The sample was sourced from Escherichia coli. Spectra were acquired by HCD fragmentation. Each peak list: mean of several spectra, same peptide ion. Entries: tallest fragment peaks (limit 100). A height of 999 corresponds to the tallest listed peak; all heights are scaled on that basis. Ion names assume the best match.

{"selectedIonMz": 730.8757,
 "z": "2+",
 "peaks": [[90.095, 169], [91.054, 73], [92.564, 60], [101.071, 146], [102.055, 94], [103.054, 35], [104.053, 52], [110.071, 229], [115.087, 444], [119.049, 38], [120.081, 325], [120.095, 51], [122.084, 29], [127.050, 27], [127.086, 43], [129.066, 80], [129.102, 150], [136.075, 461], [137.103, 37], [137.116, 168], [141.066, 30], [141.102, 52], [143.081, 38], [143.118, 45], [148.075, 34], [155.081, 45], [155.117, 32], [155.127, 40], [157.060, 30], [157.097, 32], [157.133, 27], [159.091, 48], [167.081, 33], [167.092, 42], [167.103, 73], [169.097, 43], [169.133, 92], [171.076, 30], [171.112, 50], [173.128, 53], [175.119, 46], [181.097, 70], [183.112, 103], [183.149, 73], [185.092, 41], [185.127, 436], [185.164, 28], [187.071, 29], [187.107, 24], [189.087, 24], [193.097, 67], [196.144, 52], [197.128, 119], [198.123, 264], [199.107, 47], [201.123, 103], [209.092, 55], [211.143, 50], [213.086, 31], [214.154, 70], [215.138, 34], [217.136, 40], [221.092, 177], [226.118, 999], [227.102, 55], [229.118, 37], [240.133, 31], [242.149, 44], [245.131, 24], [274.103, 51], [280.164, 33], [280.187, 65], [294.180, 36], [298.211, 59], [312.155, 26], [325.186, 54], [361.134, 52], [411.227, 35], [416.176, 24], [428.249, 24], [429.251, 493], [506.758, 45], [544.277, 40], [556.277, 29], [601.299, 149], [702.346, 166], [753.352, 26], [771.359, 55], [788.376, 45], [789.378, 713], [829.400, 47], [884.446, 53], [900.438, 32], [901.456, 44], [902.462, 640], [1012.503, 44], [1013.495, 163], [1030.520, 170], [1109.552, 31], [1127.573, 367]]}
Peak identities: y1 = 185.127 | y2 = 298.211 | y3 = 429.251 | y4 = 544.277 | y5 = 601.299 | y6 = 702.346 | y7 = 789.378 | y8 = 902.462 | y9 = 1030.520 | y10 = 1127.573 | b2 = 221.092 | y8-H2O = 884.446 | y9-H2O = 1012.503 | y9-NH3 = 1013.495 | y9-H2O++ = 506.758 | y10-H2O = 1109.552 | b9-NH3 = 900.438 | a2 = 193.097 | int. GI-CO = 143.118 | int. ST-H2O = 171.076 | int. GI = 171.112 | int. IS-CO = 173.128 | int. IS-H2O = 183.112 | int. IP-CO = 183.149 | int. ST = 189.087 | int. PQ-CO = 198.123 | int. IS = 201.123 | int. IP = 211.143 | int. QI-CO = 214.154 | int. ML-CO = 217.136 | int. PQ = 226.118 | int. QI = 242.149 | int. ML = 245.131 | int. TGD = 274.103 | int. STGD = 361.134 | imm Q = 101.071 | imm M = 104.053 | imm Y = 136.075
Putative peptide: YGIPQISTGDMLR(+10.01) [secure]
Molecular formula: C57[13C]6H103N13[15N]4O20S
Theoretical neutral mass: 1459.7369 Da
Matched intensity: 62%
Species: Escherichia coli